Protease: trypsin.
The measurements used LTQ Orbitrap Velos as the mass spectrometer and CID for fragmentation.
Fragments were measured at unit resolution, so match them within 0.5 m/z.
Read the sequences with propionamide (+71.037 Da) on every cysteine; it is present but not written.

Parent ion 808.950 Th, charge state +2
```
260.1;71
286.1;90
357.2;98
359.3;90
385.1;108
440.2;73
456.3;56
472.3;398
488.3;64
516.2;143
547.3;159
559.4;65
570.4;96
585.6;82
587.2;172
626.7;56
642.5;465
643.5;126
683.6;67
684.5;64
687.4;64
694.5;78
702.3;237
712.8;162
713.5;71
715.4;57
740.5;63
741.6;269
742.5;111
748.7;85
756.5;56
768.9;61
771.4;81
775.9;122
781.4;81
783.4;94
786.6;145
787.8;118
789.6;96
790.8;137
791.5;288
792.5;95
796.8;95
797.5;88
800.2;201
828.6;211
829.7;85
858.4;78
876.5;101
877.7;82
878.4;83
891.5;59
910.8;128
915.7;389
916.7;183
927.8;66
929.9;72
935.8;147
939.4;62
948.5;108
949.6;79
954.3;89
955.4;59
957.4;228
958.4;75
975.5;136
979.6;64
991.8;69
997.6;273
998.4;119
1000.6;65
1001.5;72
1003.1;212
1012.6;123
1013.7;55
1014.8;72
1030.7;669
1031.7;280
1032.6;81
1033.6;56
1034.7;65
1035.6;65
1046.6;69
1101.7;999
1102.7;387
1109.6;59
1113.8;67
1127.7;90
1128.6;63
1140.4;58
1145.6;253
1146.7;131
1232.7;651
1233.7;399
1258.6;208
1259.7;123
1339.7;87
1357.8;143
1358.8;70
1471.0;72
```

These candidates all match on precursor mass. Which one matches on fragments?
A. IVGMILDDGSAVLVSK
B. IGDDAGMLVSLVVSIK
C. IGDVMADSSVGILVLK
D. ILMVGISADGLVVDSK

Option C, IGDVMADSSVGILVLK. Number of matched b and y ions: 3 for A, 7 for B, 24 for C and 4 for D.

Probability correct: 99%
Peak identities: 260.1 y2 | 286.1 b3 | 357.2 a4 | 359.3 y3 | 385.1 b4 | 472.3 y4 | 488.3 a5 | 516.2 b5 | 559.4 a6 | 585.6 y5 | 587.2 b6 | 642.5 y6 | 643.5 y6 isotope | 702.3 b7 | 741.6 y7 | 742.5 y7 isotope | 771.4 b8-H2O | 800.2 prec-H2O++ | 828.6 y8 | 829.7 y8 isotope | 858.4 b9-H2O | 876.5 b9 | 915.7 y9 | 916.7 y9 isotope | 957.4 b10-H2O | 958.4 b10-H2O isotope | 975.5 b10 | 1030.7 y10 | 1031.7 y10 isotope | 1101.7 y11 | 1102.7 y11 isotope | 1127.7 b12-H2O | 1145.6 b12 | 1146.7 b12 isotope | 1232.7 y12 | 1233.7 y12 isotope | 1258.6 b13 | 1259.7 b13 isotope | 1339.7 b14-H2O | 1357.8 b14 | 1358.8 b14 isotope | 1471.0 b15